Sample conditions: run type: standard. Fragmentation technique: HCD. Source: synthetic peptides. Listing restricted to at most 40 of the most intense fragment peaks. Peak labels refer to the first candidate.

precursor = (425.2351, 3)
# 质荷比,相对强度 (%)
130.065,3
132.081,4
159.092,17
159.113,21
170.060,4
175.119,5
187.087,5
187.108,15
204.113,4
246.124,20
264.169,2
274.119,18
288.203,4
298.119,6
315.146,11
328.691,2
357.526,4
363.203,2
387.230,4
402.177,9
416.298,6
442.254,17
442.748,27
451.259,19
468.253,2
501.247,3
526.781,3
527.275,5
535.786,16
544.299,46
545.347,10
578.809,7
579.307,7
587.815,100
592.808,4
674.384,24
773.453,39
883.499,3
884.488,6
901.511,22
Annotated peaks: y1 +R (175.12) | y2 +L (288.20) | y3 +K (416.30) | y5 +EE (674.38) | y6 +V (773.45) | y6 2+ (387.23) | y7 +Q (901.51) | y7 2+ (451.26) | y8 2+ +W (544.30) | y8 3+ (363.20) | y9 2+ +S (587.82) | b2 +VS (187.11) | b4 +WQ (501.25) | y4-H2O 2+ (264.17) | y5-H2O 2+ (328.69) | y7-H2O (883.50) | y7-NH3 (884.49) | y7-H2O 2+ (442.25) | y7-NH3 2+ (442.75) | y8-NH3 2+ (535.79) | y9-H2O 2+ (578.81) | y9-NH3 2+ (579.31) | a2 (159.11) | int(SW-CO) (246.12) | int(SW) (274.12) | int(WQ) (315.15) | int(SWQ) (402.18) | imm(W) (159.09)
Putative peptide: VSWQVEEKLR (99%)
Mods: none
Error: +0.7 ppm
Matched intensity: 90%
Order taken from the database: none